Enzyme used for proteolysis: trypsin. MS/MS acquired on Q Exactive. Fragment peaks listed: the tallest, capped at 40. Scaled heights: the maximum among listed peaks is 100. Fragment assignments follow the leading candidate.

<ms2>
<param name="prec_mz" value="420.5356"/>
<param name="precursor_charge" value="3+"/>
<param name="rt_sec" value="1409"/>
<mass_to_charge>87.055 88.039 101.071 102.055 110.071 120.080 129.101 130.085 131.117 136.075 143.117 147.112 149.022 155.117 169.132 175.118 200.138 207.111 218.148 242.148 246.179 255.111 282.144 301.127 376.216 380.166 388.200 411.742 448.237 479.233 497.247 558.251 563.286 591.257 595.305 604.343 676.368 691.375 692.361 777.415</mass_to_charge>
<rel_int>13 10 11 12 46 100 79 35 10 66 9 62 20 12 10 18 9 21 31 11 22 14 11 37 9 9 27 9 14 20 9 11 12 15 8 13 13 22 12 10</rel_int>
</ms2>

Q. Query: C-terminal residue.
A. K, that is, lysine.

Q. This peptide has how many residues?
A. 11 residues.

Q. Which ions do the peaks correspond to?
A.
147.112: y1
246.179: y2
591.257: y5
301.127: b2
497.247: b4
129.101: y1-H2O
130.085: y1-NH3
380.166: b3-H2O
479.233: b4-H2O
88.039: imm(D)
110.071: imm(H)
136.075: imm(Y)

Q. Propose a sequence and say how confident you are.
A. YHPVATDDDVK (confidence 99%)

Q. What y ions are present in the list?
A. y1, y2 and y5.

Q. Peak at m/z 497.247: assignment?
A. The peak at m/z 497.247 is the ion b4, which here means the first 4 residues (YHPV), charge 1+.